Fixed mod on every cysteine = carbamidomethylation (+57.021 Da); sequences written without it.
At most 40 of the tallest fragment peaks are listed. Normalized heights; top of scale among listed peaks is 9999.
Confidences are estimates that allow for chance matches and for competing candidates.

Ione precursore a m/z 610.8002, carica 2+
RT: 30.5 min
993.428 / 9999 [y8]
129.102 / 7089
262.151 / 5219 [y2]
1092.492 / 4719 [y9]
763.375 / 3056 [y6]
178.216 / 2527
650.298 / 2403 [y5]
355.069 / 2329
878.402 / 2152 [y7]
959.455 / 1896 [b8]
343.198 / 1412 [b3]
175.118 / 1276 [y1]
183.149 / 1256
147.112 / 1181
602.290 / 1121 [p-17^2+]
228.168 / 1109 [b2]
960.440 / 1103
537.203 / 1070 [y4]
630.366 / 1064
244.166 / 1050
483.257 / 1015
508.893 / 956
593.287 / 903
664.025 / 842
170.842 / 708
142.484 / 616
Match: KVDDIICDSR (near certain, 99%)
Precursor mass error: -0.7 ppm
Share of listed intensity explained: 61%
Protein: Laminin subunit beta-1 (LAMB1, P07942)
Location: 184-193
Species: Homo sapiens
Neutral mass: 1219.586 Da
Order taken from the database: C7-D8

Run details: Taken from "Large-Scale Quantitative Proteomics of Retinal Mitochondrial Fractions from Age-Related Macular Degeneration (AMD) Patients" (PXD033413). Organism of origin: Homo sapiens. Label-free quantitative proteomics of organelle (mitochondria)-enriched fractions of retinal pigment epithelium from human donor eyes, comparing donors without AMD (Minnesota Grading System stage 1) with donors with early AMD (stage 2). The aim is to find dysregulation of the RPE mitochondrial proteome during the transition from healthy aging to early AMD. The digestion used trypsin. Measured on Orbitrap Fusion Lumos.